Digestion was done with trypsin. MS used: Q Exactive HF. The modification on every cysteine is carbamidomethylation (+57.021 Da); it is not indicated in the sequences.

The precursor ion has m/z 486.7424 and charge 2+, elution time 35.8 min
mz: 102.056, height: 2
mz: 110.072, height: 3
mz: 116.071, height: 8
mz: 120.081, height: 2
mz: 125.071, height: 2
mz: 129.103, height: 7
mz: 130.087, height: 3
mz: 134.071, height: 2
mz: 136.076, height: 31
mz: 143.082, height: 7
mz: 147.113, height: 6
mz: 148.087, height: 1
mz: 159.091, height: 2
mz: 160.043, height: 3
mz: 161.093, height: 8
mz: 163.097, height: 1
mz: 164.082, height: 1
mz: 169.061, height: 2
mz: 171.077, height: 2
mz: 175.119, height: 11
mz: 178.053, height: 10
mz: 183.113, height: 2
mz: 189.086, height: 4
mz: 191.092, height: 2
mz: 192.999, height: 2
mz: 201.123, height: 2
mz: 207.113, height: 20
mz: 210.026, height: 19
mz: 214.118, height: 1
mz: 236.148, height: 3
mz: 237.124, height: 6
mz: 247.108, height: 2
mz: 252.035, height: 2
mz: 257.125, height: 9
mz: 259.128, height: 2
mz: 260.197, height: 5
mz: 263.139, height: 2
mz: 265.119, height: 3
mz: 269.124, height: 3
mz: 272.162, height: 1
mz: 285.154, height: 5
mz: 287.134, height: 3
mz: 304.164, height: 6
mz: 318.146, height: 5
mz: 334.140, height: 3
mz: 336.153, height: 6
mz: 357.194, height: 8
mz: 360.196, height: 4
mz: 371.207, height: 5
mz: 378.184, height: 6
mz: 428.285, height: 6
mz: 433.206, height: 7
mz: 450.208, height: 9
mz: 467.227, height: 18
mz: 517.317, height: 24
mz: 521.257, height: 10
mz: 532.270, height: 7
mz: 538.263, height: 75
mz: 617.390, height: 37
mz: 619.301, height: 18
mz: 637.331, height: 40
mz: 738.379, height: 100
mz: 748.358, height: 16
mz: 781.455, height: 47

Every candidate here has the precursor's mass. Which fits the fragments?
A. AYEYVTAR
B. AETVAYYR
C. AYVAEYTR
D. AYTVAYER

Selected: D, AYTVAYER. Matches (b and y ions) = 2 for A, 1 for B, 2 for C and 7 for D.

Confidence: confident
Peaks accounted for:
y6+ 738.38
y4+ 538.26
y5+ 637.33
Y immonium 136.08
a2+ 207.11
y3+ 467.23
y1+ 175.12
y2+ 304.16
b3+ 336.15
internal YT-CO 237.12
b3-H2O+ 318.15
y2-NH3+ 287.13
internal YT 265.12
internal YT-H2O 247.11
internal TV-H2O 183.11
internal TV 201.12
E immonium 102.06
internal TVA 272.16